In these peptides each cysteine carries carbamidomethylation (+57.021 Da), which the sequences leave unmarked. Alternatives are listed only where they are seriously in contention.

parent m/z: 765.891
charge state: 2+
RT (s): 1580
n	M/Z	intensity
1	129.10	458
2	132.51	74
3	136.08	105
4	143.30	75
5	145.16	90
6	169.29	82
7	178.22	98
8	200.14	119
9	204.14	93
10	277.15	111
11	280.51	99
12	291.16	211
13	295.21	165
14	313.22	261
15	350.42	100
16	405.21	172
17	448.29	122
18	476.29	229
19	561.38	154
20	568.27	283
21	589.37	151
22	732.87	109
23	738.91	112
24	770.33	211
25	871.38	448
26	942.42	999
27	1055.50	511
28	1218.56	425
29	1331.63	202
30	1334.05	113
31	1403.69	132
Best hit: KAIYIATSDYNSGK (high, 99%)
Modified residues: none | Molecular formula: C68H107N17O23 | Monoisotopic mass: 1529.7726 Da | Neutral mass: 1529.767 Da | Specificity: one end was not made by the enzyme | Stretches of unproven order: K1-A2, S8-D9, G13-K14
Identified fragments:
ion	m/z
y(2)	204.14
y(3)	291.16
y(4)	405.21
y(5)	568.27
y(7)	770.33
y(8)	871.38
y(9)	942.42
y(10)	1055.50
y(11)	1218.56
y(12)	1331.63
b(2)	200.14
b(3)	313.22
b(4)	476.29
b(5)	589.37
y(1)-H2O	129.10
b(3)-H2O	295.21
a(4)	448.29
a(5)	561.38
internal IY	277.15
imm. Y	136.08

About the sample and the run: Source species: Flavobacterium johnsoniae UW101. Sample details: strain: UW101; extract: SDS-PAGE gel bands, trypsin digest. Digestion was done with trypsin. The measurements were made on Orbitrap Fusion Lumos.